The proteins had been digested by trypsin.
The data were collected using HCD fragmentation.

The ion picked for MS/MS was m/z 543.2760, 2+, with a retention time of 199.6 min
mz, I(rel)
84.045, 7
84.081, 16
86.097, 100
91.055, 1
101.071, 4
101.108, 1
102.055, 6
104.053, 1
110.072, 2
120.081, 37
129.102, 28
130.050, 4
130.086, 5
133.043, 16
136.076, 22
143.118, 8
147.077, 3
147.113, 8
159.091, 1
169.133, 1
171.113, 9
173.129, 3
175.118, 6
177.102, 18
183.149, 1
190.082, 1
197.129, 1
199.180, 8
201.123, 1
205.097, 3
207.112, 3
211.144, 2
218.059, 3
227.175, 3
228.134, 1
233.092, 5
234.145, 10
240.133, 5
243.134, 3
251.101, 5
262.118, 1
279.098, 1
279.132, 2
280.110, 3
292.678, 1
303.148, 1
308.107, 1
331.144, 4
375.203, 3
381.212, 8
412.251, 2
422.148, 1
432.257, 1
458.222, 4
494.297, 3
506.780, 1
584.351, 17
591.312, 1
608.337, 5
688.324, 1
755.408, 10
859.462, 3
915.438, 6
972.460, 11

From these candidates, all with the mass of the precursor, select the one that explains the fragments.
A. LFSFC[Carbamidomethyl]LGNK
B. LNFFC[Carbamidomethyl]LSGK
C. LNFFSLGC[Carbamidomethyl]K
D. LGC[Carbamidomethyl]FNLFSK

D, namely LGC[Carbamidomethyl]FNLFSK. b and y ion matches: 2 for A, 4 for B, 4 for C and 11 for D.

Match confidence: 0.99
Annotation: immonium L/I 86.10, immonium F 120.08, y1-18 129.10, immonium C(cam) 133.04, immonium K-17 84.08, y8 972.46, y2 234.15, y6 755.41, b2 171.11, y3 381.21, a2 143.12, y1 147.11, y7 915.44, y1-17 130.09, y5 608.34, y7^2+ 458.22, b3 331.14, int. FNL 375.20, int. C[Carbamidomethyl]F-28 280.11, y4 494.30, int. GC[Carbamidomethyl] 218.06, int. FN 262.12, int. C[Carbamidomethyl]F 308.11, int. NL 228.13, int. C[Carbamidomethyl]FN 422.15, a3 303.15, y5-17 591.31, immonium K 101.11